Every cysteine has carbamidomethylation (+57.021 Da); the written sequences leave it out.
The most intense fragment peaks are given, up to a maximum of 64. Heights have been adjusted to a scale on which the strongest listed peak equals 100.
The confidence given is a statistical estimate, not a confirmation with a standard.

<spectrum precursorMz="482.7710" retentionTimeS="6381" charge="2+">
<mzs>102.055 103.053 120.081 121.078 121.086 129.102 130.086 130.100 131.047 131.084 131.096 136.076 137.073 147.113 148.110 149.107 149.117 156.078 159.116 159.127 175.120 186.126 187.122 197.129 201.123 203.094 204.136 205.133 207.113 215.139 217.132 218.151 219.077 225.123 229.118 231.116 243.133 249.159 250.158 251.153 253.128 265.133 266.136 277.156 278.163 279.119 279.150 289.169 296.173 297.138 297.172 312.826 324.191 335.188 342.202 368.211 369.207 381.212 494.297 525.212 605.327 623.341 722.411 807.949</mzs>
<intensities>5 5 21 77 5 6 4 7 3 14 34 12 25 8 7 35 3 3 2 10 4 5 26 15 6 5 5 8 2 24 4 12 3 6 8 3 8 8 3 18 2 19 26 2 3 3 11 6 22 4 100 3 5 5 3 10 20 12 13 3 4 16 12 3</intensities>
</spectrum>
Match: ELVELYAK
Confidence: 0.99
Modifications: none | Calculated mass: 963.5277 Da | Intensity explained: 20% | Cleavages seen: 6 of 7 | Measured neutral mass: 963.527 Da
Fragment annotation:
y1 +K	147.113
y2 +A	218.151
y3 +Y	381.212
y4 +L	494.297
y5 +E	623.341
y6 +V	722.411
b2 +EL	243.133
b3 +V	342.202
y1-H2O	129.102
y1-NH3	130.086
y2-NH3	201.123
y5-H2O	605.327
b2-H2O	225.123
b3-H2O	324.191
a1	102.055
a2	215.139
immonium Y	136.076

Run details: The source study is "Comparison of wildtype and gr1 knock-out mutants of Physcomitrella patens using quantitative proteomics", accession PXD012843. Sample origin: Physcomitrium patens. The sample: material: protonema; treatment: low light; mixed genotypes: wild type background (plastid roGFP2 sensor line) and gr1 knockout. The protease here was trypsin. Fragmentation by HCD; spectra measured on Q Exactive.